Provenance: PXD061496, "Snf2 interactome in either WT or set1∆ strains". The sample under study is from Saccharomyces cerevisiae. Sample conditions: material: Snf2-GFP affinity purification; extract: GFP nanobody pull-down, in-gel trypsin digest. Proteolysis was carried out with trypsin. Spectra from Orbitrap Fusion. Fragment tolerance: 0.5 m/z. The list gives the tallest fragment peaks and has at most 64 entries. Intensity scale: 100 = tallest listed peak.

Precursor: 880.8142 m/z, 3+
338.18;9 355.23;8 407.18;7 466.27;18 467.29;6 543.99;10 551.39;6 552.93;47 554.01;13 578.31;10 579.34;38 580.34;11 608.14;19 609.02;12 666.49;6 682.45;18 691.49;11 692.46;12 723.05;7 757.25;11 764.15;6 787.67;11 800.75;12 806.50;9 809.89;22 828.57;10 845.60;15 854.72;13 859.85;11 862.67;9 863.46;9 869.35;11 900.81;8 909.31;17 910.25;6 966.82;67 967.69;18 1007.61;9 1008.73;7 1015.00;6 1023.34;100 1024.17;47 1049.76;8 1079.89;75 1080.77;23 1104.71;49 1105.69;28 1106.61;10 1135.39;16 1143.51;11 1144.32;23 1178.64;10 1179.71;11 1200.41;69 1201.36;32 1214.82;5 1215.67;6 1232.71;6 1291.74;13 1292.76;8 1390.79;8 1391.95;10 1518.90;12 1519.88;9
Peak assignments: 338.18 b(3)-NH3, 355.23 b(3), 407.18 y(3), 466.27 b(4)-NH3, 467.29 b(4)-NH3 isotope, 552.93 y(9) 2+, 579.34 b(5)-NH3, 580.34 b(5)-NH3 isotope, 666.49 y(11) 2+, 682.45 y(5), 691.49 b(6)-H2O, 692.46 b(6)-NH3, 723.05 y(12) 2+, 787.67 y(13) 2+, 800.75 y(20) 3+, 806.50 b(7)-H2O, 909.31 y(15) 2+, 966.82 y(16) 2+, 1007.61 y(8), 1023.34 y(17) 2+, 1079.89 y(18) 2+, 1104.71 y(9), 1105.69 y(9) isotope, 1143.51 y(19) 2+, 1178.64 b(10)-H2O, 1179.71 b(10)-NH3, 1200.41 y(20) 2+, 1214.82 y(10)-H2O, 1215.67 y(10)-NH3, 1232.71 y(10), 1291.74 b(11)-H2O, 1390.79 b(12)-H2O, 1518.90 b(13)-H2O, 1519.88 b(13)-H2O isotope
Likeliest peptide: QILQILDQDELVQPPLDKFPYK
Reliability: 99%
Competing matches: none
Theoretical neutral mass: 2639.4211 Da | Error: -0.1 ppm | Intensity explained: 64% | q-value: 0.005 | Source protein: SWI/SNF global transcription activator complex subunit SWP82 (SWP82, P43554) | Residues: 45-66 | Taxon: Saccharomyces cerevisiae